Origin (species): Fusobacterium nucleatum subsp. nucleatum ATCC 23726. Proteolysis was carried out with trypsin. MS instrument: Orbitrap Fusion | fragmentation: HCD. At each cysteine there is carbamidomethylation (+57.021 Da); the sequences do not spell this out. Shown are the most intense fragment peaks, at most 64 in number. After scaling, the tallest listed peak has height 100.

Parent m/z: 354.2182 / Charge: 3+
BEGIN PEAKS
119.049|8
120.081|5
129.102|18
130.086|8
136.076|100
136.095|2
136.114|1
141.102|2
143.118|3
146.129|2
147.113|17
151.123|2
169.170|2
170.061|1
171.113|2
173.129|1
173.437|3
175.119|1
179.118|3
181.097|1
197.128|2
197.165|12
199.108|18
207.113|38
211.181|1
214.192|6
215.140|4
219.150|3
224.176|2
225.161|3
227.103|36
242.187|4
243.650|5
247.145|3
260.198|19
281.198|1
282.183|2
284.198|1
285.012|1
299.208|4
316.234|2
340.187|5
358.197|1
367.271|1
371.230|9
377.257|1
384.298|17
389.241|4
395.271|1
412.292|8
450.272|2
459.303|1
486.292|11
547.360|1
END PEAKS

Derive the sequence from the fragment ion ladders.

In neutral form, the 3+ precursor at m/z 354.2182 has a mass of 1059.633 Da.

In the y series, reading runs from the C-terminus and begins at water plus a proton (19.018):
y1 147.113: +128.095 = K
y2 260.198: +113.085 = L/I
y3 389.241: +129.043 = E
y4 486.292: +97.051 = P
The whole peptide (MH+) lies 574.35 above the last y ion, matching residues left unassigned

The b ladder begins at 1.007 (a proton) and is read from the N-terminus:
b2 242.187: +241.180 = a gap, perhaps K + L/I
b3 299.208: +57.021 = G
b4 412.292: +113.084 = L/I

Joining the ladders at b 412.292 and y 486.292: 163.06 = Y

Combined: [241.180]GLYPELK. These steps give only the mass of each gap. Read L as L or I.

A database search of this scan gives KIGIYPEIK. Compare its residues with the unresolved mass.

- KI: calculated 241.179, observed 241.180
Whole peptide: calculated 1059.633 Da, measured 1059.633.

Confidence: 99%
Ions assigned: 129.102: y1-H2O, 130.086: y1-NH3, 136.076: imm. Y, 141.102: b3-H2O++, 143.118: int IG-CO, 147.113: y1, 171.113: int IG, 199.108: int PE-CO, 214.192: a2, 224.176: b2-H2O, 225.161: b2-NH3, 227.103: int PE, 242.187: b2, 243.650: y4++, 260.198: y2, 281.198: b3-H2O, 282.183: b3-NH3, 284.198: int IGI, 299.208: b3, 340.187: int PEI, 371.230: y3-H2O, 384.298: a4, 389.241: y3, 395.271: b4-NH3, 412.292: b4, 486.292: y4